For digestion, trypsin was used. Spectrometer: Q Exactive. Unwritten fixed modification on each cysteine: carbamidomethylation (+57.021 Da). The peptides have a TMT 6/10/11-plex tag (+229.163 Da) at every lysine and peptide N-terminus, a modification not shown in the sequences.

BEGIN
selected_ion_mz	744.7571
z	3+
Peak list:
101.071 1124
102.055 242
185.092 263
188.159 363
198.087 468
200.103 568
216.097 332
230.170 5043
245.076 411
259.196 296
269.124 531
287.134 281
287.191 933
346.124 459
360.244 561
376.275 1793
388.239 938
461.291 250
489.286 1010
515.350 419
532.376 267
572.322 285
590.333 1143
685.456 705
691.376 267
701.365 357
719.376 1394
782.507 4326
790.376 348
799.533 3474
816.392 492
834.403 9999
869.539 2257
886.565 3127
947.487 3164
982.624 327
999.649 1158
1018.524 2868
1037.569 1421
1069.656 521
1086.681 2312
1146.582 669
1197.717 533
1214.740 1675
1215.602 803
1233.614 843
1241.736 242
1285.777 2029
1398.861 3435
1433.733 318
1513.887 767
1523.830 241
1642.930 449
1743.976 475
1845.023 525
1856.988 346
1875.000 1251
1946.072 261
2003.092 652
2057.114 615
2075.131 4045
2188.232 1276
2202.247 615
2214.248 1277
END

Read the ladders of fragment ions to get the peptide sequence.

Precursor m/z 744.7571 at 3+ works out to 2231.249 Da neutral mass.

y ions read from the C-terminal end; the starting point is water plus a proton (19.018):
y1 376.275: +357.257 = K(+229.16)
y2 532.376: +156.101 = R
y(n) 799.533: +267.157 = a gap, not read here
y(n) 886.565: +87.032 = S
y(n) 999.649: +113.084 = L/I
y(n) 1086.681: +87.032 = S
y(n) 1214.740: +128.059 = Q
y(n) 1285.777: +71.037 = A
y(n) 1398.861: +113.084 = L/I
y(n) 1513.887: +115.026 = D
y(n) 1642.930: +129.043 = E
y(n) 1743.976: +101.046 = T
y(n) 1845.023: +101.047 = T
y(n) 1946.072: +101.049 = T
MH+ - last y ion: 286.18 = G with the terminal +229.16

b ladder (N-terminus first), start = proton (1.007):
b1 287.191: +286.184 = G with the terminal +229.16
b2 388.239: +101.048 = T
b3 489.286: +101.047 = T
b4 590.333: +101.047 = T
b5 719.376: +129.043 = E
b6 834.403: +115.027 = D
b7 947.487: +113.084 = L/I
b8 1018.524: +71.037 = A
b9 1146.582: +128.058 = Q
b10 1233.614: +87.032 = S
b12 1433.733: +200.119 = possibly L/I + S, or T + V (order not shown)
b(n) 1856.988: +423.255 = a gap, not read here
The gap from the last b ion to the whole peptide (MH+, less water) is 357.26, which corresponds to K(+229.16)

These steps get as far as GTTTEDLAQSLS<267.157>RK, leaving the gaps open. I and L are not distinguished.

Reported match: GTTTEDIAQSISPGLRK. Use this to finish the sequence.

Gap 267.157 -> PGL (267.158)
Total: 2231.253 Da calculated, 2231.249 Da from the precursor.

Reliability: secure
Identified fragments: y1 (376.28), y2 (532.38), y5 (799.53), y6 (886.57), y7 (999.65), y8 (1086.68), y9 (1214.74), y10 (1285.78), y11 (1398.86), y12 (1513.89), y13 (1642.93), y14 (1743.98), y15 (1845.02), y16 (1946.07), b1 (287.19), b2 (388.24), b3 (489.29), b4 (590.33), b5 (719.38), b6 (834.40), b7 (947.49), b8 (1018.52), b9 (1146.58), b10 (1233.61), b12 (1433.73), b16 (1856.99), y2-NH3 (515.35), y4-NH3 (685.46), y5-NH3 (782.51), y6-NH3 (869.54), y7-NH3 (982.62), y8-NH3 (1069.66), y9-NH3 (1197.72), b4-H2O (572.32), b5-H2O (701.37), b6-H2O (816.39), b10-H2O (1215.60), a1 (259.20), a2 (360.24), a3 (461.29), internal SP (185.09), internal QS-H2O (198.09), internal AQ (200.10), internal QS (216.10), internal ED (245.08), internal AQS-H2O (269.12), internal AQS (287.13), internal TED (346.12), imm. Q (101.07), imm. E (102.06), cleaved tag (230.17)